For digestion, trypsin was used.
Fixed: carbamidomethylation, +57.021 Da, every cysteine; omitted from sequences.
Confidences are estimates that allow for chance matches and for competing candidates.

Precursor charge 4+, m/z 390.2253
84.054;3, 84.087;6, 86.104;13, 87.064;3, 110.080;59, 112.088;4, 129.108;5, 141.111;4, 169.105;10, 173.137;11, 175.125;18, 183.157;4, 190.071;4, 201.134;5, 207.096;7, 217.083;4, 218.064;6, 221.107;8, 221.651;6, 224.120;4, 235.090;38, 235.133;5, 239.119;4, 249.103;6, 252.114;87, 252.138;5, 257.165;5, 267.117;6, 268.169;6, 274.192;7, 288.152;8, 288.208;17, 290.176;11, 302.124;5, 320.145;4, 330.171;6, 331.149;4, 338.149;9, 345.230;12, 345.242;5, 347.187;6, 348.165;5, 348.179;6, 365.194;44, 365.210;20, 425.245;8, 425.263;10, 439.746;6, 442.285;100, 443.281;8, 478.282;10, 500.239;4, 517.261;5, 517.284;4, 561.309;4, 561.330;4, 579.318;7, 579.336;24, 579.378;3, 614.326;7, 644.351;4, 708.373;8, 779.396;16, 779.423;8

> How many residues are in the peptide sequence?
14 residues in total.

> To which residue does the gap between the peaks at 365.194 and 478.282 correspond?
Observed 113.088, residue mass 113.084, matched to leucine or isoleucine (L/I).

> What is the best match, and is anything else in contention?
NHIITTVAEHPAVR (confidence 0.99)

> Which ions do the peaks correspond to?
y2 = 274.19, y3 = 345.23, y4 = 442.29, y5 = 579.34, y5^2+ = 290.18, y6 = 708.37, y7 = 779.42, y8^2+ = 439.75, b2 = 252.11, b3 = 365.19, b4 = 478.28, b5 = 579.32, y2-NH3 = 257.17, y4-NH3 = 425.25, b3-H2O = 347.19, b3-NH3 = 348.17, b5-H2O = 561.31, a2 = 224.12, int PAV = 268.17, int AEH = 338.15, Imm-R-NH3 = 112.09

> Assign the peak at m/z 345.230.
m/z 345.230: y3, the last 3 residues (AVR), charge 1+.

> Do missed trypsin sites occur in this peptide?
Missed cleavages: none.

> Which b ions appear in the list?
b2, b3, b4 and b5.

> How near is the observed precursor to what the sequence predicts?
The expected m/z is 390.2179, making the error +19.1 ppm.